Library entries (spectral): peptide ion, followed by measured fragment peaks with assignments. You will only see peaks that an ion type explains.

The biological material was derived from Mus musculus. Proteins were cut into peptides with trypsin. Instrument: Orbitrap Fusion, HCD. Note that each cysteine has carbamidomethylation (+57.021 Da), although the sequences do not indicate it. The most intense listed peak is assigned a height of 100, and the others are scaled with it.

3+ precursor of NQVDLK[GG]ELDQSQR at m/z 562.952
pic 102.054 / 5.34 (immonium E)
pic 175.119 / 20.96 (y1)
pic 201.123 / 8.78 (internal-DL-CO)
pic 226.082 / 24.30 (b2-NH3)
pic 229.118 / 4.71 (internal-DL)
pic 243.109 / 44.65 (b2)
pic 303.177 / 9.94 (y2)
pic 325.149 / 5.11 (b3-NH3)
pic 342.177 / 9.77 (b3)
pic 372.187 / 10.37 (internal-K[GG]E)
pic 390.210 / 40.89 (y3)
pic 440.179 / 5.76 (b4-NH3)
pic 457.204 / 4.72 (b4)
pic 471.256 / 11.45 (internal-DLK[GG])
pic 485.272 / 5.15 (internal-LK[GG]E)
pic 501.241 / 14.37 (y4-NH3)
pic 518.267 / 52.98 (y4)
pic 559.284 / 21.35 (y8++)
pic 600.297 / 4.64 (internal-DLK[GG]E)
pic 615.827 / 10.37 (y9++)
pic 633.294 / 94.43 (y5)
pic 673.338 / 9.14 (y10++)
pic 722.875 / 6.22 (y11++)
pic 746.380 / 69.29 (y6)
pic 795.404 / 6.56 (b6-NH3)
pic 857.410 / 11.82 (y7-H2O)
pic 858.403 / 8.79 (y7-NH3)
pic 875.423 / 100.00 (y7)
pic 1117.558 / 20.48 (y8)
How sure: very strong

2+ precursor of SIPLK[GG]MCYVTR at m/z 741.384
pic 173.128 / 42.36 (a2)
pic 175.119 / 21.74 (y1)
pic 183.149 / 34.45 (internal-IP-CO)
pic 201.122 / 8.44 (b2)
pic 211.144 / 10.89 (internal-IP)
pic 276.166 / 13.09 (y2)
pic 453.280 / 17.66 (internal-PLK[GG])
pic 536.258 / 15.28 (y7++)
pic 538.294 / 10.12 (y4)
pic 592.801 / 17.09 (y8++)
pic 641.324 / 100.00 (y9++)
pic 698.331 / 36.38 (y5)
pic 767.409 / 10.77 (b6-NH3)
pic 829.368 / 78.03 (y6)
pic 1071.508 / 77.49 (y7)
pic 1184.594 / 34.03 (y8)
pic 1281.637 / 59.62 (y9)
How sure: very strong

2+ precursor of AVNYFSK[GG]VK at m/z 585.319
pic 120.081 / 6.94 (immonium F)
pic 129.102 / 4.24 (y1-H2O)
pic 130.086 / 4.19 (y1-NH3)
pic 136.076 / 13.49 (immonium Y)
pic 143.118 / 85.16 (a2)
pic 147.113 / 8.59 (y1)
pic 171.113 / 38.57 (b2)
pic 214.118 / 7.09 (internal-VN)
pic 246.181 / 7.42 (y2)
pic 250.119 / 37.11 (internal-NY-CO)
pic 278.113 / 11.09 (internal-NY)
pic 283.144 / 3.73 (internal-YF-CO)
pic 285.155 / 35.91 (b3)
pic 311.139 / 2.05 (internal-YF)
pic 330.176 / 4.88 (internal-SK[GG])
pic 342.214 / 5.67 (internal-K[GG]V)
pic 411.235 / 2.58 (internal-SK[GG]V-H2O)
pic 420.226 / 5.58 (a4)
pic 425.182 / 9.75 (internal-NYF)
pic 429.245 / 10.90 (internal-SK[GG]V)
pic 443.246 / 2.16 (y6++)
pic 448.220 / 5.23 (b4)
pic 459.235 / 5.00 (internal-FSK[GG]-H2O)
pic 477.244 / 7.95 (internal-FSK[GG])
pic 488.319 / 16.20 (y3)
pic 491.756 / 1.99 (y7-NH3++)
pic 575.352 / 60.06 (y4)
pic 640.311 / 2.75 (internal-YFSK[GG])
pic 704.414 / 3.70 (y5-H2O)
pic 722.420 / 100.00 (y5)
pic 867.469 / 2.04 (y6-H2O)
pic 885.484 / 51.61 (y6)
pic 981.510 / 2.50 (y7-H2O)
pic 982.501 / 20.06 (y7-NH3)
pic 999.526 / 77.20 (y7)
How sure: very strong

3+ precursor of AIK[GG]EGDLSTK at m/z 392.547
pic 129.102 / 53.08 (y1-H2O)
pic 130.086 / 23.22 (y1-NH3)
pic 147.113 / 40.28 (y1)
pic 157.133 / 100.00 (a2)
pic 161.092 / 4.68 (internal-ST-CO)
pic 173.128 / 4.64 (internal-LS-CO)
pic 185.128 / 13.21 (b2)
pic 189.087 / 3.77 (internal-ST)
pic 201.123 / 12.27 (internal-LS)
pic 230.151 / 9.83 (y2-H2O)
pic 248.160 / 30.47 (y2)
pic 302.098 / 5.32 (internal-EGD)
pic 317.182 / 4.01 (y3-H2O)
pic 335.192 / 48.58 (y3)
pic 354.176 / 5.77 (internal-K[GG]E-H2O)
pic 372.184 / 6.64 (internal-K[GG]E)
pic 427.266 / 5.54 (b3)
pic 448.276 / 26.59 (y4)
pic 544.237 / 6.84 (internal-K[GG]EGD)
pic 563.303 / 9.35 (y5)
pic 602.314 / 4.96 (y6-H2O)
pic 620.325 / 48.44 (y6)
pic 731.356 / 15.52 (y7-H2O)
pic 749.368 / 34.42 (y7)
How sure: very strong

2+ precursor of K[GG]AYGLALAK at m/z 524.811
pic 129.102 / 19.25 (y1-H2O)
pic 130.086 / 10.28 (y1-NH3)
pic 136.076 / 2.22 (immonium Y)
pic 147.113 / 21.19 (y1)
pic 185.128 / 1.92 (internal-LA)
pic 200.139 / 5.86 (y2-H2O)
pic 218.150 / 27.78 (y2)
pic 242.150 / 4.75 (internal-GLA)
pic 286.187 / 11.29 (a2)
pic 292.130 / 2.39 (internal-AYG)
pic 297.156 / 2.24 (b2-NH3)
pic 314.182 / 14.42 (b2)
pic 331.234 / 13.49 (y3)
pic 334.176 / 4.29 (internal-YGL)
pic 355.234 / 3.96 (internal-GLAL)
pic 402.272 / 14.71 (y4)
pic 405.213 / 10.40 (internal-AYGL)
pic 449.254 / 2.47 (a3)
pic 477.246 / 14.09 (b3)
pic 515.355 / 5.38 (y5)
pic 534.265 / 2.24 (b4)
pic 572.377 / 31.30 (y6)
pic 619.360 / 2.07 (a5)
pic 647.352 / 8.15 (b5)
pic 690.394 / 2.51 (a6)
pic 700.378 / 2.33 (b6-H2O)
pic 718.389 / 22.34 (b6)
pic 735.441 / 100.00 (y7)
pic 806.478 / 50.15 (y8)
pic 831.473 / 10.35 (b7)
pic 902.510 / 3.63 (b8)
How sure: very strong